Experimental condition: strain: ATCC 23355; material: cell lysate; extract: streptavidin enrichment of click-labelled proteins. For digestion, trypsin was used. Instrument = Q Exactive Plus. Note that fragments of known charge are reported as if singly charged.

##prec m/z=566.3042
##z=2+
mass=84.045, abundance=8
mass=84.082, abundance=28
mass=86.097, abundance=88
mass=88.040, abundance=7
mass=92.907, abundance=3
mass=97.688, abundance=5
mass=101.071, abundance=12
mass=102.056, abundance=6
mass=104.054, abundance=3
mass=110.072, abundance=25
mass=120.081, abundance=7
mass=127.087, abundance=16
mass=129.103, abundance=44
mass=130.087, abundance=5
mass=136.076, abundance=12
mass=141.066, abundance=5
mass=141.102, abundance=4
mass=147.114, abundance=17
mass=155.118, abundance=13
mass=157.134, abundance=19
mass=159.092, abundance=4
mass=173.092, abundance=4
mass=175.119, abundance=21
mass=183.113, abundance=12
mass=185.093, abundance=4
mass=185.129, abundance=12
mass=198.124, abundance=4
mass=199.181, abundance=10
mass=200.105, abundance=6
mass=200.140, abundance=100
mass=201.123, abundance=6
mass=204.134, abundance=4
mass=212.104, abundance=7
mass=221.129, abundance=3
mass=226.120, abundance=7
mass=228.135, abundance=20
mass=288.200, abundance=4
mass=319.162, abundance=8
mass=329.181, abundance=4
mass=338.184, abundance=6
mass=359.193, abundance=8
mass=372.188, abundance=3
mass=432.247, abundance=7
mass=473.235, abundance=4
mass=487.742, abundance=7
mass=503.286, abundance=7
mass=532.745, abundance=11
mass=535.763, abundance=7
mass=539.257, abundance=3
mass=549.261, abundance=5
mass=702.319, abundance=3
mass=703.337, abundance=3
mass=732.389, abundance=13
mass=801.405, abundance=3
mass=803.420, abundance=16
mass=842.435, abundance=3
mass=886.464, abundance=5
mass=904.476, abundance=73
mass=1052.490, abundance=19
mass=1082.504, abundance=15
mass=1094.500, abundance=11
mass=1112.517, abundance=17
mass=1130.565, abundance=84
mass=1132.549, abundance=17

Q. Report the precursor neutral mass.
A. Evaluating 2 × (m/z − 1.00728) gives 1130.594 Da.

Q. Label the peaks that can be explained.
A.
147.114 y1 +K
319.162 y3 +GD
432.247 y4 +I
503.286 y5 +A
732.389 y7 +TQ
803.420 y8 +A
904.476 y9 +T
228.135 b2 +NI
329.181 b3 +T
129.103 y1-H2O
130.087 y1-NH3
886.464 y9-H2O
200.140 a2
372.188 internal ATQA
84.045 immonium Q-NH3
84.082 immonium K-NH3
86.097 immonium L/I
88.040 immonium D
101.071 immonium Q

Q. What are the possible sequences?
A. NITATQAIGDK (prob. 99%)

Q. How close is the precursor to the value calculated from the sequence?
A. Taking 566.3039 as the calculated m/z, the error equals +0.6 ppm.

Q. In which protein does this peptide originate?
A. Acriflavine resistance protein A (acrA_2, A0A144TPC6), residues 336 to 346 (not unique: other genes encoding it, 6).

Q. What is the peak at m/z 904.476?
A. The peak at m/z 904.476 is y9: the last 9 residues (TATQAIGDK), charge 1+.